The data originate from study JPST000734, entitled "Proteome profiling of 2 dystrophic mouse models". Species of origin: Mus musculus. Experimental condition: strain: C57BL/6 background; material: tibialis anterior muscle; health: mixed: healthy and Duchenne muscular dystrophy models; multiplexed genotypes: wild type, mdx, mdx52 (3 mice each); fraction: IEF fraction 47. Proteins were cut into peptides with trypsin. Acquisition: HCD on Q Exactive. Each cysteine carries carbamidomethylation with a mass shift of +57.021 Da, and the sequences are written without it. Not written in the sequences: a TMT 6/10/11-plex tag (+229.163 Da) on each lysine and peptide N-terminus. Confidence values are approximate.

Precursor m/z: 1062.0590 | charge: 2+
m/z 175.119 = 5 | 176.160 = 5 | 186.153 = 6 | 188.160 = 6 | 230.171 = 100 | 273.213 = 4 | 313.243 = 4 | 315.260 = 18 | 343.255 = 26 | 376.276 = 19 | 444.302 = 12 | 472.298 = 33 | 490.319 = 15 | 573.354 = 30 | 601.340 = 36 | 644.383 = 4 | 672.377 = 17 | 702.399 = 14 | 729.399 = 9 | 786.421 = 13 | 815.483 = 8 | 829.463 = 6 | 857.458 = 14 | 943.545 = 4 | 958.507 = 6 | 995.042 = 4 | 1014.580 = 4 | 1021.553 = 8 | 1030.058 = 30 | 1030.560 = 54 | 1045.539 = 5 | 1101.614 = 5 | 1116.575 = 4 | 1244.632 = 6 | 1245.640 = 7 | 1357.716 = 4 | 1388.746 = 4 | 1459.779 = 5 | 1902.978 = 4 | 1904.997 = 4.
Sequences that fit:
  LEEAGGATSAQIEM[+15.9949]NK 0.99
PTMs: oxidation on M14 | Elemental formula: C83[13C]8H153N21[15N]2O32S | Calculated monoisotopic mass: 2122.0982 Da | Precursor error: +2.5 ppm | Explained intensity: 89% | Bonds covered: 14 of 15 | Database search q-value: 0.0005 | Observed mass: 2122.103 Da | Order not fixed by the main ion series: E13-M14
Fragment assignments: 376.28 y1+, 490.32 y2+, 343.26 b1+, 472.30 b2+, 601.34 b3+, 672.38 b4+, 729.40 b5+, 786.42 b6+, 857.46 b7+, 958.51 b8+, 1045.54 b9+, 1116.58 b10+, 1244.63 b11+, 1357.72 b12+, 573.35 y3-CH4SO+, 702.40 y4-CH4SO+, 815.48 y5-CH4SO+, 943.55 y6-CH4SO+, 1014.58 y7-CH4SO+, 1101.61 y8-CH4SO+, 315.26 a1+, 444.30 a2+, 644.38 a4+, 829.46 a7+, 1030.06 p-CH4SO++, 230.17 cleaved tag, 1030.56 p-CH4SO++ iso1, 1245.64 b11+ iso1